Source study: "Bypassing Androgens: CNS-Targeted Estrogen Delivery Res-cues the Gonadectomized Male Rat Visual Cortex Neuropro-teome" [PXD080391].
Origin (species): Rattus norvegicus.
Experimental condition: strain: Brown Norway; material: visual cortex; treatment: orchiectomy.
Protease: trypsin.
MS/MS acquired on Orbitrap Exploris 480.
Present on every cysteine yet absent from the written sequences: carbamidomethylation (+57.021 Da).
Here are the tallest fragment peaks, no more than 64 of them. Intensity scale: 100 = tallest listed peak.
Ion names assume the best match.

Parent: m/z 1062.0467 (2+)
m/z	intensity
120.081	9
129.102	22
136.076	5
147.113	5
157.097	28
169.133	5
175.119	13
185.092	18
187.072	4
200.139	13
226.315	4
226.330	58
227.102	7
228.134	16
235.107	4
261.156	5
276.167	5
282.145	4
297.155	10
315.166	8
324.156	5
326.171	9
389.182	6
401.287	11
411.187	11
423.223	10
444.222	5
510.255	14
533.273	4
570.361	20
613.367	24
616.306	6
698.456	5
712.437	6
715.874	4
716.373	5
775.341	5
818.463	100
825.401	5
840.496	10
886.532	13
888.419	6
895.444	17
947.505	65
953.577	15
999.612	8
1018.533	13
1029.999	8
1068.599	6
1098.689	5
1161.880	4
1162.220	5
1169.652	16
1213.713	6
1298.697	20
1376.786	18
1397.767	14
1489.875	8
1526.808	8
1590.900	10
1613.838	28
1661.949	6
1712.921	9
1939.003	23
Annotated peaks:
- a2, 157.097
- y1, 175.119
- b2, 185.092
- b3, 282.145
- PPE internal, 324.156
- PEV internal, 326.171
- y3, 401.287
- b4, 411.187
- PPEV internal, 423.223
- b5, 510.255
- y5, 613.367
- y6, 712.437
- b8, 825.401
- y8, 840.496
- y9, 953.577
- y19^2, 1018.533
- y10, 1068.599
- y11, 1169.652
- y12, 1298.697
- y13, 1397.767
- y14, 1526.808
- y15, 1613.838
- y16, 1712.921
- y18, 1939.003
Peptide matches:
1. SPPEVSEVETDLGAVPDLLR, high, 99%
Modifications: none | Formula: C92H151N23O34 | Precursor error: -0.3 ppm | Intensity explained: 38% | Bond coverage: 16 of 19 | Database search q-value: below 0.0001 | Order not fixed by the main ion series: G13-A14, P16-D17
Probable co-eluting peptide: NLSFATIYDVLSTKPVLNK/2 at m/z 1062.09, with y1 147.113, b2 228.134, y2 261.156, b3 315.166, b5 533.273, y5 570.361, y6 698.456, y8 886.532, y10 1098.689, y11 1213.713, y12 1376.786, y14 1590.900, y15 1661.949